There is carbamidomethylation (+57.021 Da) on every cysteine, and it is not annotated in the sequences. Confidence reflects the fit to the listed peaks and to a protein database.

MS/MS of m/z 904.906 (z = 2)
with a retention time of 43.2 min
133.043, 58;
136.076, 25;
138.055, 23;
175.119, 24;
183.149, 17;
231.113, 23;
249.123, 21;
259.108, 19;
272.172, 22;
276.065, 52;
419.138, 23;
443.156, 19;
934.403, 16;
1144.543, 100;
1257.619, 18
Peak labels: C(cam) immonium (133.043), y1 (175.119), a2 (249.123), b2-H2O (259.108), y2 (272.172), internal CD (276.065), b3-H2O (419.138), y8 (934.403), y10 (1144.543), y11 (1257.619)
Proposed sequence: EFCDLPLCGSETQPR, high
PTMs: only the fixed ones
Intensity explained: 77%
Cleavages seen: 5 of 14
From protein: Hepatocyte growth factor-like protein (MST1, A0A9L0S9Z6)
Order taken from the database: E1-D4, P6-L7, C8-Q13

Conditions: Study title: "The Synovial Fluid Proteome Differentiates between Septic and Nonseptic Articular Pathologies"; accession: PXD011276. Sample organism: Equus caballus. The sample: material: synovial fluid; health: osteoarthritis; extract: ProteoMiner low-abundance protein enrichment, on-bead tryptic digest. Digestion enzyme: trypsin. Acquisition instrument: Q Exactive.